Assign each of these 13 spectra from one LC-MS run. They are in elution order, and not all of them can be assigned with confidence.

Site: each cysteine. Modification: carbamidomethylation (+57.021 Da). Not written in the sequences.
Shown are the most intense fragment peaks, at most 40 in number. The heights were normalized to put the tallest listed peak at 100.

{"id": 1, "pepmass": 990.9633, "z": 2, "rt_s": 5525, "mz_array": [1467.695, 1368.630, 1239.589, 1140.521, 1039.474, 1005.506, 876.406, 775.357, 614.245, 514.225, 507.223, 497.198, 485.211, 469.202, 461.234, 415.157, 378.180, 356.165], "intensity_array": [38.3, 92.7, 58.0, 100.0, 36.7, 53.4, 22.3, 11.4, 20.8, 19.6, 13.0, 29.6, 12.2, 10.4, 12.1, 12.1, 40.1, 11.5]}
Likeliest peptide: VNGNEVEVTYTNAEGEQK - probable
Modified residues: none | Mass error: +2.4 ppm | Matched intensity: 73%
Assigned peaks: 461.234 y4, 775.357 y7, 876.406 y8, 1039.474 y9, 1140.521 y10, 1239.589 y11, 1368.630 y12, 1467.695 y13, 514.225 b5, 497.198 b5-NH3, 415.157 int NGNE

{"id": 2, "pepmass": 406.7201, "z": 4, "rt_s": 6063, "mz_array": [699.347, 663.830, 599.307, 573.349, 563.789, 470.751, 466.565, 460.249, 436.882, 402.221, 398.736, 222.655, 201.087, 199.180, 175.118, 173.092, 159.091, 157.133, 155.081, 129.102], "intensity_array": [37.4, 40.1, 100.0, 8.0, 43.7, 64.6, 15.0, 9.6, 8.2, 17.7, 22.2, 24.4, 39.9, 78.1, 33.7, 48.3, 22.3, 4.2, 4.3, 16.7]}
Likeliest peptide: LIAEAWHTEEIRR - confident
Modified residues: none | Mass error: -1.0 ppm | Matched intensity: 90%
Assigned peaks: 175.118 y1, 222.655 y3^2, 573.349 y4, 402.221 y6^2, 470.751 y7^2, 563.789 y8^2, 599.307 y9^2, 663.830 y10^2, 699.347 y11^2, 466.565 y11^3, 199.180 a2, 173.092 int AE-CO, 201.087 int AE, 159.091 imm. W

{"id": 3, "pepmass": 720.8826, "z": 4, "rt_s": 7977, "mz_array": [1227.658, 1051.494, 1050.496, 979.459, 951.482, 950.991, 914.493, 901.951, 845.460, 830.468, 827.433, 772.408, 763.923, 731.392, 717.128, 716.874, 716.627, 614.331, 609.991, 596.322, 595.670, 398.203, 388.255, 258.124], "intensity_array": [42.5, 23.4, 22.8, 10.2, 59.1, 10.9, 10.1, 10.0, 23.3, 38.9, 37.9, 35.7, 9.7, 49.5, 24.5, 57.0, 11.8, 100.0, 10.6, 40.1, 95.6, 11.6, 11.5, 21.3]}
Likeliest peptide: NTKDNTPAVIHYSIVPGDKVEVDVAAK - possible
Assigned peaks: 388.255 y4, 731.392 y7, 830.468 y8, 1227.658 y12, 614.331 y12^2, 763.923 y15^2, 845.460 y16^2, 827.433 b15^2, 716.627 precursor-NH3^4, 398.203 int PGDK

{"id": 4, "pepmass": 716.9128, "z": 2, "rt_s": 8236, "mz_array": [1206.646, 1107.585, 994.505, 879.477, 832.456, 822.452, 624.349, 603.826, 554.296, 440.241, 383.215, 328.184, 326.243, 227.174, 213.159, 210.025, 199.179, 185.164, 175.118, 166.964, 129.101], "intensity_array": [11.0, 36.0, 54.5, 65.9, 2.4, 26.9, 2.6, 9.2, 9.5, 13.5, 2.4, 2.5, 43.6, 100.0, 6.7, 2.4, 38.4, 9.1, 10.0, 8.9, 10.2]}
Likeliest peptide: LLVLDGPTGALAHR - probable
Modified residues: none | Mass error: -6.1 ppm | Matched intensity: 95%
Assigned peaks: 175.118 y1, 383.215 y3, 624.349 y6, 822.452 y8, 879.477 y9, 440.241 y9^2, 994.505 y10, 1107.585 y11, 554.296 y11^2, 1206.646 y12, 603.826 y12^2, 227.174 b2, 326.243 b3, 199.179 a2, 185.164 int LV-CO, 213.159 int LV, 328.184 int VLD

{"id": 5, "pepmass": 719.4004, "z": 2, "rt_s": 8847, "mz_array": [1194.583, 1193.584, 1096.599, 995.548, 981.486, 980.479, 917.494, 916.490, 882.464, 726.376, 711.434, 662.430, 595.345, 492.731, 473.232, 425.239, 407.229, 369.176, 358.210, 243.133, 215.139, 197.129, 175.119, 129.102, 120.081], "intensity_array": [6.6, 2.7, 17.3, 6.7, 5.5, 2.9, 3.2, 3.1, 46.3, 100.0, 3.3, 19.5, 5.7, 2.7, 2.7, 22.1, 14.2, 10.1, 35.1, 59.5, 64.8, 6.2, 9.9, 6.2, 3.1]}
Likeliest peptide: EIVTLGVPGVDPNK - confident
Modified residues: none | Mass error: -0.9 ppm | Matched intensity: 83%
Assigned peaks: 358.210 y3, 473.232 y4, 726.376 y7, 882.464 y9, 995.548 y10, 1096.599 y11, 243.133 b2, 129.102 y1-H2O, 425.239 b4-H2O, 595.345 b6-H2O, 215.139 a2, 197.129 int VP, 369.176 int PGVD

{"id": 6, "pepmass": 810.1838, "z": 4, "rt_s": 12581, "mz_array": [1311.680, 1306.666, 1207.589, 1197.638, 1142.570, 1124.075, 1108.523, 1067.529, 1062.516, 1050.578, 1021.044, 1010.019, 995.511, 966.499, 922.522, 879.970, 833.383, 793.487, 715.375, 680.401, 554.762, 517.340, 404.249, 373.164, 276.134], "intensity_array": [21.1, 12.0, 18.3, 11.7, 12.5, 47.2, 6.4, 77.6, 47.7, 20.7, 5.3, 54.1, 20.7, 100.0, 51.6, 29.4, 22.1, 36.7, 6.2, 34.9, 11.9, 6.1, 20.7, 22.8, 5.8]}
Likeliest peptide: LQHYYQFQVVLKPNPANFQELYLGSLK - confident
Modified residues: none | Mass error: +1.2 ppm | Matched intensity: 45%
Assigned peaks: 404.249 y4, 517.340 y5, 680.401 y6, 793.487 y7, 922.522 y8, 1050.578 y9, 1197.638 y10, 1311.680 y11, 833.383 b6, 1108.523 b8, 554.762 b8^2, 1207.589 b9, 1306.666 b10, 879.970 b14^2, 1021.044 b17^2, 276.134 int QF

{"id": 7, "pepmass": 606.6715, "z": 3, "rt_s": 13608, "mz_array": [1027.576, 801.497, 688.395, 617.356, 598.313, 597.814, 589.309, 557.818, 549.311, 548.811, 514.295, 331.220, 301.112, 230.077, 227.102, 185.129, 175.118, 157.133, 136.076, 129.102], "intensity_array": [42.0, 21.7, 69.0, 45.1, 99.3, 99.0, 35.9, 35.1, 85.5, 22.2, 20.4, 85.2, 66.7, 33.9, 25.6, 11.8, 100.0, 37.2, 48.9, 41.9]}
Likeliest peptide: LAAITGTYPELASLLER - probable
Modified residues: none | Mass error: -0.4 ppm | Matched intensity: 39%
Assigned peaks: 175.118 y1, 617.356 y5, 688.395 y6, 801.497 y7, 1027.576 y9, 514.295 y9^2, 185.129 b2, 157.133 a2, 136.076 imm. Y

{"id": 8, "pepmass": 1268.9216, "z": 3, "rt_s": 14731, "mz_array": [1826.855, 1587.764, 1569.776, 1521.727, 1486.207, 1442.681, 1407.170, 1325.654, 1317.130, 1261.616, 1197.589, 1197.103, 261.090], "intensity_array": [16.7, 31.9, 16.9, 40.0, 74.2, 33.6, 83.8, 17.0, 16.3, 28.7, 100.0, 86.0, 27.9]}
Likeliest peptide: EMIEEMASAYQEPEQVIAWYYKNDQQLNEVR - probable
Modified residues: none | Mass error: -0.5 ppm | Matched intensity: 77%
Assigned peaks: 1569.776 y12, 1826.855 y14, 1197.103 y19^2, 1261.616 y20^2, 1325.654 y21^2, 1407.170 y22^2, 1442.681 y23^2, 1486.207 y24^2, 1521.727 y25^2, 261.090 b2, 1317.130 y21-NH3^2

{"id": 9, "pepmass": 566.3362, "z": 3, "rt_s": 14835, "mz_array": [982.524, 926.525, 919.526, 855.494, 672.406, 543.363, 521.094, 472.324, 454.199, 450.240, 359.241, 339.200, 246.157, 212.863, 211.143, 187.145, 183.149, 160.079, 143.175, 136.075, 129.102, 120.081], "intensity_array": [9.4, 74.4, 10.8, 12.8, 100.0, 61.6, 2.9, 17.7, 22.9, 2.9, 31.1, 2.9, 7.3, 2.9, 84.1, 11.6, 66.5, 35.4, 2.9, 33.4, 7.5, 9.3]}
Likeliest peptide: TLRLELEAVEALLAR - confident
Modified residues: none | Mass error: -0.9 ppm | Matched intensity: 52%
Assigned peaks: 246.157 y2, 359.241 y3, 472.324 y4, 543.363 y5, 672.406 y6, 855.494 b7, 926.525 b8, 187.145 a2

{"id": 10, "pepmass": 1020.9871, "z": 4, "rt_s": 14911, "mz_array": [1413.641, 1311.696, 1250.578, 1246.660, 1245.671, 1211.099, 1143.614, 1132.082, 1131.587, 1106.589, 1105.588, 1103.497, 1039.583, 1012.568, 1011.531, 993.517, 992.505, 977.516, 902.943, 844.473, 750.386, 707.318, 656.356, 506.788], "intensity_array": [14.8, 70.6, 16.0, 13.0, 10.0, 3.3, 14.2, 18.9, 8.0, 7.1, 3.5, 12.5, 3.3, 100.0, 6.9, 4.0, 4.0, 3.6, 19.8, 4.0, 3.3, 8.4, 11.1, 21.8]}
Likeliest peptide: KMTEEQQDIFYYITVMNESYQQPAMPAGVEEGIIK - possible
Assigned peaks: 844.473 y8, 1012.568 y10, 506.788 y10^2, 1143.614 y11, 1311.696 y13, 656.356 y13^2, 1103.497 b9, 1250.578 b10, 1413.641 b11, 707.318 b11^2

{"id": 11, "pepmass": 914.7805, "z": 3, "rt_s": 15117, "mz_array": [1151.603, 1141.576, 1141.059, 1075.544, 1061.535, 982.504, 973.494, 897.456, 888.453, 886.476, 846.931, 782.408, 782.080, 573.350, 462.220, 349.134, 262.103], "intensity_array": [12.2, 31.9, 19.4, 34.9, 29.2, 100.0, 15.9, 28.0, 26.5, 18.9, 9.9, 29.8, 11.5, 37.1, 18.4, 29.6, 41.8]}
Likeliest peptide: LRGFVPGWHTPSLDETLGWMLSDQ - probable
Modified residues: none | Mass error: -2.7 ppm | Matched intensity: 82%
Assigned peaks: 262.103 y2, 349.134 y3, 462.220 y4, 573.350 b5, 1151.603 b10, 782.408 b14^2, 846.931 b15^2, 897.456 b16^2, 982.504 b18^2, 1075.544 b19^2, 1141.059 b20^2, 888.453 b16-H2O^2, 973.494 b18-H2O^2

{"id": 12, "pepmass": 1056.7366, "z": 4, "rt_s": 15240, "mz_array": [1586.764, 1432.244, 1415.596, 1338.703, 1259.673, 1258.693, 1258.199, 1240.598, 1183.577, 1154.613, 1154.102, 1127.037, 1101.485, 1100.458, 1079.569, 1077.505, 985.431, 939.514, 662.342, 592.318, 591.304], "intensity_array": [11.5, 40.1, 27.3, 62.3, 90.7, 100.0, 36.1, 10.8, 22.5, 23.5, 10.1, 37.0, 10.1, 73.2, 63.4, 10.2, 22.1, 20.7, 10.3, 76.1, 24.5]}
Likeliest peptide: NGCILHYQENDAPLKDGDLVLIDAGCEIDCYASDITR - possible
Assigned peaks: 591.304 y5, 662.342 y6, 985.431 y8, 1100.458 y9, 1415.596 b12, 1077.505 b19^2, 1127.037 b20^2, 1183.577 b21^2

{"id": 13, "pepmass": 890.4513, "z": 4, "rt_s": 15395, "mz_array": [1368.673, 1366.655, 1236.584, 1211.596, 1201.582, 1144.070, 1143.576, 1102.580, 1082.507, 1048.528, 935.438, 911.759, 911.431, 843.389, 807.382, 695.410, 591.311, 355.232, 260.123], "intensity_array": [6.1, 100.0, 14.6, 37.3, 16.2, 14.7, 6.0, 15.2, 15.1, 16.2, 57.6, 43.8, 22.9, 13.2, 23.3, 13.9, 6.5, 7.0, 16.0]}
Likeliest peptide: QILVTSALPYANGSIHLGHM[Oxidation]LEYVQTDMWVR - possible
Assigned peaks: 591.311 y4, 807.382 y6, 935.438 y7, 1201.582 y20^2, 911.759 y23^3, 355.232 b3, 695.410 b7-H2O, 260.123 int TSA

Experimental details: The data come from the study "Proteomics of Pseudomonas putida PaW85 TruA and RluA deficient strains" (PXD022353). Organism of origin: Pseudomonas putida KT2440. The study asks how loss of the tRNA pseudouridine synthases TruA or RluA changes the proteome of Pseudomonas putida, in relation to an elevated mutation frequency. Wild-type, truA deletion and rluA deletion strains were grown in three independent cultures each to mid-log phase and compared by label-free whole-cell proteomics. Experimental condition: strain: PaW85 (KT2440 isogenic); material: whole cells; genotype: wild type; medium: M9 glucose + casamino acids; time: mid-log phase. The peptides come from proteins digested with trypsin. Instrument = LTQ Orbitrap XL.